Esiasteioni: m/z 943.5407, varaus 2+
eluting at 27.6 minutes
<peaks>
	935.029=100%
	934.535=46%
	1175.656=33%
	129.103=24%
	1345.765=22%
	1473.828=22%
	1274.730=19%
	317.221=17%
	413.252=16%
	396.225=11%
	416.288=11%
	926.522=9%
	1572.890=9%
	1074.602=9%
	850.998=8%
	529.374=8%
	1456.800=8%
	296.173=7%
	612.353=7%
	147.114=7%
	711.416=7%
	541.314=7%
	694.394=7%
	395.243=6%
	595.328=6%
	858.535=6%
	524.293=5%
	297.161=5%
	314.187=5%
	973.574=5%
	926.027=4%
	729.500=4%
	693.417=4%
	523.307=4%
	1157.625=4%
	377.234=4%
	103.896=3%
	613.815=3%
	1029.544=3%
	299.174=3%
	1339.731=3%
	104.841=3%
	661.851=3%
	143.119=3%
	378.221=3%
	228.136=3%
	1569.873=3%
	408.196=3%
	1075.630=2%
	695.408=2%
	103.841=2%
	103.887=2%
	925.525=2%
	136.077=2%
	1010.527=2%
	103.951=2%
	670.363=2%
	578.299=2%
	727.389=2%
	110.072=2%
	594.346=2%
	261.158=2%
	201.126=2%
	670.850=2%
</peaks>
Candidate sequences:
1. QGKVQAVTTDESILVGIK (99%)
Formula: C82H144N22O28 | Calculated monoisotopic mass: 1885.0520 Da | Mass error: +7.8 ppm | Matched intensity: 87% | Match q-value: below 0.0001 | Protein match: Amino acid ABC transporter substrate-binding protein (C3Y92_19265, A0A4P6HPM8) | Residues: 180-197 | Measured neutral mass: 1885.067 Da
Explained peaks:
129.10  y1-18
147.11  y1
201.13  internal VT
228.14  internal VQ
296.17  b3-18
297.16  b3-17
299.17  internal VQA
314.19  b3
317.22  y3
395.24  b4-18
396.23  b4-17
413.25  b4
416.29  y4
523.31  b5-18
524.29  b5-17
529.37  y5
541.31  b5
594.35  b6-18
595.33  b6-17
612.35  b6
613.82  b12-18^2+
670.85  b13-17^2+
693.42  b7-18
694.39  b7-17
711.42  b7
727.39  b14-17^2+
729.50  y7
851.00  y16^2+
858.54  y8
934.54  precursor-18^2+
935.03  precursor-17^2+
973.57  y9
1010.53  b10-18
1074.60  y10
1175.66  y11
1274.73  y12
1345.77  y13
1456.80  y14-17
1473.83  y14
1569.87  b15
1572.89  y15

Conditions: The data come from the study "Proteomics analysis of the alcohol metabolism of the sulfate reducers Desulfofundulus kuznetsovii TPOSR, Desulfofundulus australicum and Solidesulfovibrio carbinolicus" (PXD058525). Experimental condition: material: cells; genotype: wild type; treatment: electron donor: methanol; dose: 20 mM; medium: sulfate basal medium with cobalt and vitamin B12; time: mid-exponential phase. The proteins had been digested by trypsin. These are HCD spectra acquired on Orbitrap Exploris 480.